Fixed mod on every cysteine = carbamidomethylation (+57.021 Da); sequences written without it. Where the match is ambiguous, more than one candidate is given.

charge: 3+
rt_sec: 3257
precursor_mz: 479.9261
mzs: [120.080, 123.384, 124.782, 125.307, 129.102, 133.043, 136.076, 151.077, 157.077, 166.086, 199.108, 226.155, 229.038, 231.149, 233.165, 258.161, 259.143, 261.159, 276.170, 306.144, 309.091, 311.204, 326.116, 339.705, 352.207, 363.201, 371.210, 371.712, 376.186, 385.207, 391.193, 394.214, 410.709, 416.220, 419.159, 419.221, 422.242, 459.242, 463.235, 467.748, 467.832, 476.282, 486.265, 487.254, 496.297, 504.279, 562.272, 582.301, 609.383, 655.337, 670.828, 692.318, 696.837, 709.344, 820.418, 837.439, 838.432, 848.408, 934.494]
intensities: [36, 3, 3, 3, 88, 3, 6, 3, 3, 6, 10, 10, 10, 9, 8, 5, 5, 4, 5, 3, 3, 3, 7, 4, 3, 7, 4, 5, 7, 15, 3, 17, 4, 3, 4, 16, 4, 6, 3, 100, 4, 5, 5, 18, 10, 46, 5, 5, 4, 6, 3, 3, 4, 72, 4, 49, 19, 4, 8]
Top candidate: KFLDPKNRICF
Confidence: very strong, 99%
Modifications: only the fixed ones; Bonds covered: 8 of 10; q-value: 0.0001; Protein match: F-actin-capping protein subunit alpha-2 (CAPZA2, P47755); Taxon: Homo sapiens
Assigned peaks:
y7++: 467.748
y5: 709.344
y6: 837.439
b4: 504.279
imm F: 120.080
b4-NH3: 487.254
y6++: 419.221
internal PK: 226.155
internal PKNR: 496.297
y7: 934.494
internal FL-CO: 233.165
y2: 326.116
internal FLD: 376.186
y10++: 655.337
y1: 166.086
b2-NH3: 259.143
b2: 276.170
a4: 476.282
b4-H2O: 486.265
b2-H2O: 258.161
internal FL: 261.159
y6-NH3: 820.418
b7++: 422.242
y6-NH3++: 410.709
internal PKNRI: 609.383
imm C(cam): 133.043
y5-NH3: 692.318

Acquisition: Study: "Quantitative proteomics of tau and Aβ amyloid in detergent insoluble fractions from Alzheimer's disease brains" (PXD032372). Source organism: Homo sapiens. The sample: material: frontal cortex; clinical group: Alzheimer's disease. The sample was digested using Lys-N. Setup: Orbitrap Eclipse, HCD.